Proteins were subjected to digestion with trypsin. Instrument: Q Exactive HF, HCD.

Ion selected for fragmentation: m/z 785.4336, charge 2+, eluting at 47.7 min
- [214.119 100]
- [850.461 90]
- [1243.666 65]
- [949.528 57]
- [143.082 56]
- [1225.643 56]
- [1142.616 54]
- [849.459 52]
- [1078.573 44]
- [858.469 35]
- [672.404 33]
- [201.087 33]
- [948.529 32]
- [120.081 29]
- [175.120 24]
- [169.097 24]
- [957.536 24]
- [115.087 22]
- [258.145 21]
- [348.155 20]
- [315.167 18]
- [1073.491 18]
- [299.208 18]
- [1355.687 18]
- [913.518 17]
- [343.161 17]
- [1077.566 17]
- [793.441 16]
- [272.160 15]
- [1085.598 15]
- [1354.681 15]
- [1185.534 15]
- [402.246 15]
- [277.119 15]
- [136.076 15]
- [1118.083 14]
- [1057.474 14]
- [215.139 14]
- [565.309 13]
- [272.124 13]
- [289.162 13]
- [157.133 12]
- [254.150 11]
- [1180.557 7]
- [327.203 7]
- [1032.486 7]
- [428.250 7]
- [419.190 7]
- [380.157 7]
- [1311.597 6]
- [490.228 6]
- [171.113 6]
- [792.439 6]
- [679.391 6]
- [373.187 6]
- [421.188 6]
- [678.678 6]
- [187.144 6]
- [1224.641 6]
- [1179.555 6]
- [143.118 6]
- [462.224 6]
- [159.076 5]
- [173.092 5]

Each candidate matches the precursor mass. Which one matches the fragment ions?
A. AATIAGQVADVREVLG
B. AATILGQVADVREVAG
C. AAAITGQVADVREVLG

C, sequence AAAITGQVADVREVLG. b and y ion matches: 7 for A, 1 for B and 10 for C.

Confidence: high
Peak annotations: 115.09 = a2, 143.08 = b2, 171.11 = y2-H2O, 214.12 = b3, 254.15 = int. ITG-H2O, 272.16 = int. ITG, 299.21 = a4, 327.20 = b4, 428.25 = b5, 672.40 = y6, 858.47 = y8, 957.54 = y9, 1085.60 = y10, 1142.62 = y11, 1225.64 = y12-H2O, 1243.67 = y12